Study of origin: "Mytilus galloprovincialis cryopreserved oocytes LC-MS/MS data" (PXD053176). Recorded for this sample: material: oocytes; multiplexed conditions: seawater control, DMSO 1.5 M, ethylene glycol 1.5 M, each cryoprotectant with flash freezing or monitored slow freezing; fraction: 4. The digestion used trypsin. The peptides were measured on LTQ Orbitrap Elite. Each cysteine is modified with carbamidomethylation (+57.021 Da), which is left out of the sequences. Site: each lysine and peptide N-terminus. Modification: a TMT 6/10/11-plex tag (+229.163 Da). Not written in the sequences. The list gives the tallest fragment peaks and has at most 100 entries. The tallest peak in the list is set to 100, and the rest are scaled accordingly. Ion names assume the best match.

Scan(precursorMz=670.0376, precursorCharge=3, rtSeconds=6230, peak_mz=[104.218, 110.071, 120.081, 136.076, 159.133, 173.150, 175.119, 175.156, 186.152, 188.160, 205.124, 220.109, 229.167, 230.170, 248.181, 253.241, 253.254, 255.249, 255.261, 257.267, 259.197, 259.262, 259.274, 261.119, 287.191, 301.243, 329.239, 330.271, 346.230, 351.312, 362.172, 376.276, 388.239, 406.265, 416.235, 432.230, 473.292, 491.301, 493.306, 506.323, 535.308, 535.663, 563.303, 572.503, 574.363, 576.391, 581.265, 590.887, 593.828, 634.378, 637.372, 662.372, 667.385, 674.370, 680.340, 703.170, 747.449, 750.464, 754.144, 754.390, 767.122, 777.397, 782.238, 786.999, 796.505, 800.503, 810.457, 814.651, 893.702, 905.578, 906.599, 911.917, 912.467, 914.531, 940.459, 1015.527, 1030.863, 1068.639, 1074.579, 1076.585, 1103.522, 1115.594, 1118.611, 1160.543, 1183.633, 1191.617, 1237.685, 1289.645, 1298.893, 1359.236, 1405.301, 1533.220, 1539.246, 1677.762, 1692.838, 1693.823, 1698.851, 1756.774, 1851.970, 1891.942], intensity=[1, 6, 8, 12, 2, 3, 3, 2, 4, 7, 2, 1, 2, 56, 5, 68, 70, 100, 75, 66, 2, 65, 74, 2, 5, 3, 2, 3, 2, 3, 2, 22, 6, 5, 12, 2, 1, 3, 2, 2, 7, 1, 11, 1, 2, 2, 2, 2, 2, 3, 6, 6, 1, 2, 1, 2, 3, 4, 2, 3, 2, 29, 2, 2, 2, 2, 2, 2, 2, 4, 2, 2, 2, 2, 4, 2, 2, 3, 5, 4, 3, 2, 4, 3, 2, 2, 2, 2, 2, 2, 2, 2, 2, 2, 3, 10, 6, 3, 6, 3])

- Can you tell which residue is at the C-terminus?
  Residue: lysine (K).

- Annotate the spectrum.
  376.28 (y1), 491.30 (y2), 905.58 (y4), 1068.64 (y5), 287.19 (b1), 416.24 (b2), 563.30 (b3), 662.37 (b4), 777.40 (b5), 940.46 (b6), 1103.52 (b7), 1160.54 (b8), 473.29 (y2-H2O), 259.20 (a1), 388.24 (a2), 535.31 (a3), 634.38 (a4), 912.47 (a6), 120.08 (F immonium), 136.08 (Y immonium), 230.17 (cleaved tag)

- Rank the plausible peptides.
  GEFVDYYGKDK, 99%

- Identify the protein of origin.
  Protein SCO1/2 (MGAL_10B071548, A0A8B6FNK2), residues 290 to 300.

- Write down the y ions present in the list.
  y1, y2, y4 and y5.